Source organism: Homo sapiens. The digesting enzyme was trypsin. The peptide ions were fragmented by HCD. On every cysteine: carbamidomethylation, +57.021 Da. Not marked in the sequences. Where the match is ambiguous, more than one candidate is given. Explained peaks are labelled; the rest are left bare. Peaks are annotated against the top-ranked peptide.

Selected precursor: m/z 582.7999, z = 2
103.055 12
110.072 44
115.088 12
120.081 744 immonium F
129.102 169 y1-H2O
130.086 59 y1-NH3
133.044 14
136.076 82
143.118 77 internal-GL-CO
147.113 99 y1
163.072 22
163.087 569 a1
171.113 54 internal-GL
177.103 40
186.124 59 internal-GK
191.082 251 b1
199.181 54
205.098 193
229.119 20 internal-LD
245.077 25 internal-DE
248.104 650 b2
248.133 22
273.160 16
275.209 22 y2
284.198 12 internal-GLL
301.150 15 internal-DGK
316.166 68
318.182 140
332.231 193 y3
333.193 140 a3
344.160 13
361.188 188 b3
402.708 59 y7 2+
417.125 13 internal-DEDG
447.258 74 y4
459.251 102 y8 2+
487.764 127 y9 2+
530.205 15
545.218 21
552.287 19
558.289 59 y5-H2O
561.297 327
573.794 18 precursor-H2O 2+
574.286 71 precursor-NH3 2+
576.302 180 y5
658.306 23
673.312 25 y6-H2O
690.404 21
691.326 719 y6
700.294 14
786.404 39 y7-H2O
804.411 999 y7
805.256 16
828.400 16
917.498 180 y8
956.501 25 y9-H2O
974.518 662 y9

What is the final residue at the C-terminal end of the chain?
Residue: lysine (K).

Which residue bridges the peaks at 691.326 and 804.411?
A gap of 113.085 fits leucine or isoleucine (L/I), residue mass 113.084.

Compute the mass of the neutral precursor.
1163.585 Da = 2 × (m/z − 1.00728).

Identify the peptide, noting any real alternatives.
[Carbamyl]-FGLLDEDGKK
Confidence in the match: firm, 99%